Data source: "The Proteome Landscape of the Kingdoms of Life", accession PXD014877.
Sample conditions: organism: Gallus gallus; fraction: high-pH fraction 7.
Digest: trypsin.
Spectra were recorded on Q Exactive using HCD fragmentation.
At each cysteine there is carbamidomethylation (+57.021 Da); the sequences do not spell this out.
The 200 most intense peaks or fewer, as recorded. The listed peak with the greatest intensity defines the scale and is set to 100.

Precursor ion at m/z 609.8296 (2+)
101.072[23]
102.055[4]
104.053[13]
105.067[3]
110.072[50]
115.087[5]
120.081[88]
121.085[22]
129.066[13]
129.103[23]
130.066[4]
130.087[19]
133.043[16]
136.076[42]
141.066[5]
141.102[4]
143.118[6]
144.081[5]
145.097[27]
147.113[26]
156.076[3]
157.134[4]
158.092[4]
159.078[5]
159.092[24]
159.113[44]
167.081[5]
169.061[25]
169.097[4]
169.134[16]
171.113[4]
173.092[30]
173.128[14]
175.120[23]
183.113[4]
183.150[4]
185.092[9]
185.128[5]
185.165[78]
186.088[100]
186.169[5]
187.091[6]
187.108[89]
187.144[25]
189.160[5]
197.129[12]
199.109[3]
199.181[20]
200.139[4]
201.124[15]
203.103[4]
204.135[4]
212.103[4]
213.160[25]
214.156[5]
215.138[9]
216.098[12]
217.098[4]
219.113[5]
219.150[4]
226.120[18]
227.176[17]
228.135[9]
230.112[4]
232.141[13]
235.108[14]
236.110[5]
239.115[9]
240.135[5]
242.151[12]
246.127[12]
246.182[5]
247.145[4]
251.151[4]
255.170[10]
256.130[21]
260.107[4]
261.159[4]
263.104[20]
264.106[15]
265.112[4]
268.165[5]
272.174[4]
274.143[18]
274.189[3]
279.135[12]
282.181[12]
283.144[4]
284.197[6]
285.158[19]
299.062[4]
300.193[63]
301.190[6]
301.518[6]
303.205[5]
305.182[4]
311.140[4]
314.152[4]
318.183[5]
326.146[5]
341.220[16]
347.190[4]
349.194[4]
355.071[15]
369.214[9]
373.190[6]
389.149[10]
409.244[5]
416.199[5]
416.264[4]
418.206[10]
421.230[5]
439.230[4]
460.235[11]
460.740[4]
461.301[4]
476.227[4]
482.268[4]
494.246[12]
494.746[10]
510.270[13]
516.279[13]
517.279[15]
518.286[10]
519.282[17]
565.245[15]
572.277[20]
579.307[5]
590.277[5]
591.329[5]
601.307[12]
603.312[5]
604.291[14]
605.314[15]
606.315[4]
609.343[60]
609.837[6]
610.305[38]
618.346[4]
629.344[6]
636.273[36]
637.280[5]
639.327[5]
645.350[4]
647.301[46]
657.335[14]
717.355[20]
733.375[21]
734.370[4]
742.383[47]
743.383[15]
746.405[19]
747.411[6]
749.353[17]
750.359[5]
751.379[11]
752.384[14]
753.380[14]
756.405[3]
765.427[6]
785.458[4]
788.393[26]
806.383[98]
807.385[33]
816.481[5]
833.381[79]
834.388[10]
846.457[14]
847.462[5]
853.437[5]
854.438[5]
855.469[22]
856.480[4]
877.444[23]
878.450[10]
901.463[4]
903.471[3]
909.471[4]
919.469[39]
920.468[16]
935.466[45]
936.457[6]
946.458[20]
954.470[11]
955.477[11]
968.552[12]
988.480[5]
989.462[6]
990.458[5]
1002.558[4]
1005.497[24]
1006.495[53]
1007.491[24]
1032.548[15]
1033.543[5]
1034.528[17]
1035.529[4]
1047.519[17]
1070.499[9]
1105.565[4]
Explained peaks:
806.383	y8
187.108	b2
300.193	b3
742.383	y8-64
159.113	a2
919.469	y9
636.273	y6
807.385	y8 iso1
175.120	y1
855.469	y9-64
572.277	y6-64
749.353	y7
920.468	y9 iso1
565.245	y5
743.383	y8-64 iso1
1032.548	y10
104.053	imm(M)
232.141	y2
601.307	prec-17^2+
968.552	y10-64
282.181	b3-18
242.151	GLA internal
460.235	y9^2+
418.206	y4
284.197	LLG internal
637.280	y6 iso1
750.359	y7 iso1
1033.543	y10 iso1
901.463	y9-18
169.097	b2-18
158.092	y1-17
460.740	y9^2+ iso1
102.055	imm(E)
Hits: {"SVLLGLAM[Oxidation]GEGR": "99%"}
Modified residues: oxidation on M8
Error: +0.7 ppm
Share of listed intensity explained: 25%
Bonds covered: 9 of 11
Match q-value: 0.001
Order not fixed by the main ion series: S1-V2, G9-E10